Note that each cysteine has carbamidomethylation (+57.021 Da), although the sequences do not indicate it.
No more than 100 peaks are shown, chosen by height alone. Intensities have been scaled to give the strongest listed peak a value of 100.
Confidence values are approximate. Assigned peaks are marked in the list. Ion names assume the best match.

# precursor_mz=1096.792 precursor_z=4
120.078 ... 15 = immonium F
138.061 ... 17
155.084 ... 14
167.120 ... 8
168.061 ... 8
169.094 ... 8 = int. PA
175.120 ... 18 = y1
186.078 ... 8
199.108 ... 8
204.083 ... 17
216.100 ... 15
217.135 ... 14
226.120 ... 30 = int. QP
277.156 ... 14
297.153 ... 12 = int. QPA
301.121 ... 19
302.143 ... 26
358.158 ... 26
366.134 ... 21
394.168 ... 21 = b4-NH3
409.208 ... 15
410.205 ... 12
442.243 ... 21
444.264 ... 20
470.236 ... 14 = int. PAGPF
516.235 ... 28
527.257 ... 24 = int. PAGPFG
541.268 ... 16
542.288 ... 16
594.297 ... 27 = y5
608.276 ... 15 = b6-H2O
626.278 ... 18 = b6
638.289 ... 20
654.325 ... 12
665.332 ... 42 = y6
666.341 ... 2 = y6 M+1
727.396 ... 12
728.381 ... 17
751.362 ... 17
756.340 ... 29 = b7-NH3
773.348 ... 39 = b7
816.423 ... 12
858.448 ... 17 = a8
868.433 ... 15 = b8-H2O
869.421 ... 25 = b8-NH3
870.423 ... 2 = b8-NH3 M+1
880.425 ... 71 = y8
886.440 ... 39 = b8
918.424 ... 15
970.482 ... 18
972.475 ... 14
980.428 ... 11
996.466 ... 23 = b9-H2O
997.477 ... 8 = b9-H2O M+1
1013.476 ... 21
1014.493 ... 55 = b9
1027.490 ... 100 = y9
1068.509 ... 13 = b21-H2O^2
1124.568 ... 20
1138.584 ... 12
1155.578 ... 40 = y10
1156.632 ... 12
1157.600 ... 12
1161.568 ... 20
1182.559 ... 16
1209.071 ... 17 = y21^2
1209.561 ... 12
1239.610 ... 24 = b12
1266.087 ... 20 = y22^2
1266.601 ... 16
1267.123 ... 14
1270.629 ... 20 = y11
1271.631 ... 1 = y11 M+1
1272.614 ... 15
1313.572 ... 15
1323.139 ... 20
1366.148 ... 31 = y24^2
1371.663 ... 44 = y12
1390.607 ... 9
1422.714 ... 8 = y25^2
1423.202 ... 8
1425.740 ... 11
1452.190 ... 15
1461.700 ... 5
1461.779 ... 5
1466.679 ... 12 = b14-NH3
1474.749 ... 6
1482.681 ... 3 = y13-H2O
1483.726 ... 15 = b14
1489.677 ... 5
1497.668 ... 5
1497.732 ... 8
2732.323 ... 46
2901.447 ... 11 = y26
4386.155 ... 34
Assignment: [-17.0265]-QGNKNTFIQPAGPFGISLNGEGHYIFLETDKFSQAGQSFR
Probability correct: 90%
Modified residues: cyclisation to pyroglutamate on the N-terminus; Molecular formula: C199H291N53O60; Matched intensity: 52%; Cleavages seen: 18 of 39; Neutral mass: 4383.139 Da; Residues whose order the peaks leave open: Q1-T6, P10-G12, P13-F14, S17-L18, G20-E28, S33-Q34, G36-F39

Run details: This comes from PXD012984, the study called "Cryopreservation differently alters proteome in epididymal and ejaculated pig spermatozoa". The specimen is from Sus scrofa domesticus. Sperm pellets extracted in urea/thiourea/CHAPS buffer, cleaned by 1D SDS-PAGE, in-gel trypsin digestion; nanoLC C18 180 min gradient on TripleTOF 5600, data-dependent acquisition for the spectral library and SWATH for quantification. Conditions of this sample: material: spermatozoa. The digestion used trypsin. Mass spectrometer used: TripleTOF 5600.